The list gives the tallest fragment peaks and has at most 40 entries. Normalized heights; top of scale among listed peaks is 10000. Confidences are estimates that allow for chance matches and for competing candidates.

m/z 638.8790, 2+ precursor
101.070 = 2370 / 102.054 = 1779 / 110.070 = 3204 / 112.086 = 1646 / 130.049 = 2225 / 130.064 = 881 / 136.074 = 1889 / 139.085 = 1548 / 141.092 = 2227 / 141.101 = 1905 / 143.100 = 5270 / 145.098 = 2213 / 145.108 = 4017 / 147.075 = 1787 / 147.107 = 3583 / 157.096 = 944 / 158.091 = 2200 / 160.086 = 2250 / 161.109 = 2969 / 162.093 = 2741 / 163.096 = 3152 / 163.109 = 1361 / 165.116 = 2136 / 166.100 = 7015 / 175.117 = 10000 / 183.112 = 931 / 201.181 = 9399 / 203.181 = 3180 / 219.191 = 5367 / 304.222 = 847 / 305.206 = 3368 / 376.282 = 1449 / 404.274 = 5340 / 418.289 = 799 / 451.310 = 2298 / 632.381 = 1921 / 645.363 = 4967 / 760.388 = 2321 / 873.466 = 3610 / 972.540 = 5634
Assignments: 112.086 [immonium R-NH3], 158.091 [y1-NH3], 175.117 [y1], 305.206 [whole tag], 376.282 [a1], 404.274 [b1], 632.381 [b3], 645.363 [y6], 760.388 [y7], 873.466 [y8]
Suggested sequence: [+304.2054]-VIDALNATR
Reliability: very strong
Elemental formula: C48[13C]7H97N16[15N]O17
Cleavages seen: 4 of 8
Species: Drosophila melanogaster
Neutral mass: 1275.743 Da

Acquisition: Species sampled: Drosophila melanogaster. Recorded for this sample: material: male reproductive system (testis, accessory gland, ejaculatory duct, ejaculatory bulb); extract: TiO2 phosphopeptide enrichment; mixed conditions: Wolbachia wMel-infected and uninfected males, 3 replicates each. Peptides were generated by digestion with trypsin. Mass spectrometer: Q Exactive HF. Fragmentation method: HCD.